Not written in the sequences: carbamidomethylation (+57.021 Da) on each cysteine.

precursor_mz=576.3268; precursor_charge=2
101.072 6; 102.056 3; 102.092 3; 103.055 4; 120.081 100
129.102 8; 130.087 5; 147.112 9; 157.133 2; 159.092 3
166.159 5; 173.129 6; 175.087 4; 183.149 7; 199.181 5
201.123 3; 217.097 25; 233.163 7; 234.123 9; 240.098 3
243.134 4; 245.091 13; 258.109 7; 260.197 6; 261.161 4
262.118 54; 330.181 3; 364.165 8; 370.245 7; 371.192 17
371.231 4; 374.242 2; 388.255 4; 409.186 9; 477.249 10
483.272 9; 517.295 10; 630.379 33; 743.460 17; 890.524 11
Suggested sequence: FNFIIEKIQ
ID confidence: secure, 99%
PTMs: none
Share of listed intensity explained: 66%
Backbone bonds with an ion: 5 of 8
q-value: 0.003
Observed mass: 1150.639 Da
Peptide ends: one end was not made by the enzyme
Order not shown by the fragments: F1-N2, K7-Q9
Peaks accounted for:
- 101.072: immonium Q
- 102.056: immonium E
- 120.081: immonium F
- 233.163: int(FI-CO)
- 234.123: a2+
- 243.134: y2-NH3+
- 245.091: b2-NH3+
- 261.161: int(FI)
- 262.118: b2+
- 370.245: y3-H2O+
- 371.231: y3-NH3+
- 374.242: int(FII)
- 388.255: y3+
- 409.186: b3+
- 517.295: y4+
- 630.379: y5+
- 743.460: y6+
- 890.524: y7+

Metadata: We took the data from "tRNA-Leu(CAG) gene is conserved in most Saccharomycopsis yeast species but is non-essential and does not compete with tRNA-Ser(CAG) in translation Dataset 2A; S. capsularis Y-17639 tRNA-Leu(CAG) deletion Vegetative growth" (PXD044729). Sample: Saccharomycopsis capsularis. Recorded for this sample: strain: NRRL Y-17639; genotype: tRNA-Leu(CAG) deletion; material: cells; medium: YPD agar; time: 3 days vegetative growth. The enzyme used for digestion was trypsin. Spectra from Q Exactive. Multiply charged fragments may be listed at their singly charged m/z, since the data were charge-deconvoluted.